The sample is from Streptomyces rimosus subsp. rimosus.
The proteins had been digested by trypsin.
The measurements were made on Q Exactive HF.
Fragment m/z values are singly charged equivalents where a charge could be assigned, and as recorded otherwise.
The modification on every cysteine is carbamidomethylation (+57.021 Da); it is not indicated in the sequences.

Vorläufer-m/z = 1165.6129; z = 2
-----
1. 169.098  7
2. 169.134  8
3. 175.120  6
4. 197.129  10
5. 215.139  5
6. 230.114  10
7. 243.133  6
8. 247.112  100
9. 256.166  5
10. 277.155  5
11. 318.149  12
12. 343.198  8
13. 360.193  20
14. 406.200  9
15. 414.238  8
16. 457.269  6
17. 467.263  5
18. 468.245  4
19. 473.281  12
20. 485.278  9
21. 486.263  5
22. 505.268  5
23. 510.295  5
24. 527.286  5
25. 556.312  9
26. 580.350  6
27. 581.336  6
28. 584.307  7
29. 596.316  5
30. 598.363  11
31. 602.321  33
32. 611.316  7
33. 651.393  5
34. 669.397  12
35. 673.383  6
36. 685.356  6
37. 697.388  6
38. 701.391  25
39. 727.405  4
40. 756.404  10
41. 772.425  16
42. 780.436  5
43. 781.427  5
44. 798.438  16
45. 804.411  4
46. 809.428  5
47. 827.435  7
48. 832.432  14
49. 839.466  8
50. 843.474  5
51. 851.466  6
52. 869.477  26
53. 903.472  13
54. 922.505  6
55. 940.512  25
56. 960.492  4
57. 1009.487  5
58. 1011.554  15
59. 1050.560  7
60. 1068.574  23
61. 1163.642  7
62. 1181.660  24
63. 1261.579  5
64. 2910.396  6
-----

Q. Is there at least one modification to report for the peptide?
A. No, there is none to report.

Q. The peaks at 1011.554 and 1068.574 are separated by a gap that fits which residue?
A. Observed 57.020, residue mass 57.021, matched to glycine (G).

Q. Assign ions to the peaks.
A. y2 +PM at 247.112, y3 +A at 318.149, b2 +TQ at 230.114, b3 +L at 343.198, b4 +A at 414.238, b5 +A at 485.278, b6 +L at 598.363, b7 +A at 669.397, b8 +E at 798.438, b9 +A at 869.477, b10 +A at 940.512, b11 +A at 1011.554, b12 +G at 1068.574, b13 +L at 1181.660, b5-H2O at 467.263, b5-NH3 at 468.245, b6-H2O at 580.350, b6-NH3 at 581.336, b7-H2O at 651.393, b8-H2O at 780.436, b9-H2O at 851.466, b10-H2O at 922.505, b12-H2O at 1050.560, b13-H2O at 1163.642, internal AP at 169.098, internal PV-CO at 169.134, internal PV at 197.129, internal LE-CO at 215.139, internal LE at 243.133, internal LAA at 256.166, internal YL at 277.155, internal PVY at 360.193, internal YLE at 406.200, internal LPVY at 473.281, internal VYLE at 505.268, internal PVYLE at 602.321, internal PVYLEV at 701.391

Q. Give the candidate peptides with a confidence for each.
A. TQLAALAEAAAGLPVYLEVMAPM
Estimated probability: 99%
Next best: n/a

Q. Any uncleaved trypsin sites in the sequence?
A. Missed sites: 0.

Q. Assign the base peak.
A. Ion: y2. m/z: 247.112. Corresponds to the last 2 residues (PM), charge 1+.